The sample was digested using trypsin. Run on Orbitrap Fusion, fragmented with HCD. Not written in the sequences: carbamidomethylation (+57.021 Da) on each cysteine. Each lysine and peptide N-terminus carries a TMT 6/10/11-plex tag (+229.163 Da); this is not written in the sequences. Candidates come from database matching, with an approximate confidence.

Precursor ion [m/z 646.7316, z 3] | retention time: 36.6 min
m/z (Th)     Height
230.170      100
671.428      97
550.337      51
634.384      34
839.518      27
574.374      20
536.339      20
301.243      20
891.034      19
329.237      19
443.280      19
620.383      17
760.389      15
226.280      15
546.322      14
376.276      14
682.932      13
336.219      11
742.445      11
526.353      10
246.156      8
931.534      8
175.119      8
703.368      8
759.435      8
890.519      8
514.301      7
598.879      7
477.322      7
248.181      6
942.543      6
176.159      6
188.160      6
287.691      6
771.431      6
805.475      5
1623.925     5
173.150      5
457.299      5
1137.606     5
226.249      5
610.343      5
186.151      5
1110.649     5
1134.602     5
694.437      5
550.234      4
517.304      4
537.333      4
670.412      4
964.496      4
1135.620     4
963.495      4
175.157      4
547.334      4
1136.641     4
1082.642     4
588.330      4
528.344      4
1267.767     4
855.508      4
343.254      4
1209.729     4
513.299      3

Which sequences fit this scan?
VNMPAKPAPPTK (very strong)

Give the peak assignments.
- 230.170: tag ion
- 671.428: y4
- 550.337: b6^2
- 634.384: b8^2
- 839.518: y6
- 574.374: y3
- 301.243: a1
- 329.237: b1
- 443.280: b2
- 546.322: a3
- 376.276: y1
- 682.932: y9^2
- 336.219: y4^2
- 526.353: internal PAK
- 477.322: y2
- 287.691: y3^2
- 805.475: y11^2
- 1082.642: b6-17
- 1267.767: b8